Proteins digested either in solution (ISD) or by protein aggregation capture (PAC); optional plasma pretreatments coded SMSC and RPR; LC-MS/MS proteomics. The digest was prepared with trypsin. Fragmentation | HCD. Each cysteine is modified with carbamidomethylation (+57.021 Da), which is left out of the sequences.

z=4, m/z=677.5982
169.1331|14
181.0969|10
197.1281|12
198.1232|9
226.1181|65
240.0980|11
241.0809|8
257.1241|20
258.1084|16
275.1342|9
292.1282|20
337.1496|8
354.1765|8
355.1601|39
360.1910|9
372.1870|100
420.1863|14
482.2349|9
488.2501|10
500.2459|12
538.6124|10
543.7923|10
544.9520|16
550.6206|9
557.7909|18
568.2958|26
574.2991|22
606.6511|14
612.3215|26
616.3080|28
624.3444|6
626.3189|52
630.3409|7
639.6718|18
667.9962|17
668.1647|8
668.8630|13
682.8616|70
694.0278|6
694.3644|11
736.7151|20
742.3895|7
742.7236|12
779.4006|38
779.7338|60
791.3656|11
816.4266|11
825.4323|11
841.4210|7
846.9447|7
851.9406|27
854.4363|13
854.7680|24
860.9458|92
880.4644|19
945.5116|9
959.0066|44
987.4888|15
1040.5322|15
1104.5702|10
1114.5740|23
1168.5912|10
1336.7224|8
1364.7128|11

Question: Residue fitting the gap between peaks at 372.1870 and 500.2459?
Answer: With a residue mass of 128.0586, glutamine (Q) matches the gap of 128.0589.

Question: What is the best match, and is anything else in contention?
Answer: RPLEQQQPHHIPTSAPVYQQPQQ
Est. probability: 0.99

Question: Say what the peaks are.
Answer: 169.13 [internal PV-CO]; 197.13 [internal PV]; 198.12 [internal QP-CO]; 226.12 [internal QP]; 257.12 [y2-H2O]; 258.11 [y2-NH3]; 275.13 [y2]; 292.13 [internal YQ]; 354.18 [y3-H2O]; 355.16 [y3-NH3]; 360.19 [internal PVY]; 372.19 [y3]; 420.19 [internal YQQ]; 482.23 [y4-H2O]; 488.25 [internal PVYQ]; 500.25 [y4]; 550.62 [b14³⁺]; 557.79 [b9²⁺]; 574.30 [b15³⁺]; 606.65 [b16³⁺]; 616.31 [internal PVYQQ]; 624.34 [b5]; 626.32 [b10²⁺]; 639.67 [b17³⁺]; 682.86 [b11²⁺]; 694.03 [b18³⁺]; 694.36 [b18³⁺ isotope]; 736.72 [b19³⁺]; 779.40 [b20³⁺]; 779.73 [b20³⁺ isotope]; 791.37 [y6]; 816.43 [b14-H2O²⁺]; 825.43 [b14²⁺]; 851.94 [b15-H2O²⁺]; 854.44 [b22³⁺]; 854.77 [b22³⁺ isotope]; 860.95 [b15²⁺]; 880.46 [b7]; 959.01 [b17²⁺]; 987.49 [y8]; 1040.53 [b18²⁺]; 1104.57 [b19²⁺]; 1114.57 [b9]; 1168.59 [b20²⁺]; 1336.72 [a11]; 1364.71 [b11]

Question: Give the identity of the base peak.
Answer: Ion y3 is the peak at m/z 372.1870: the last 3 residues (PQQ), charge 1+.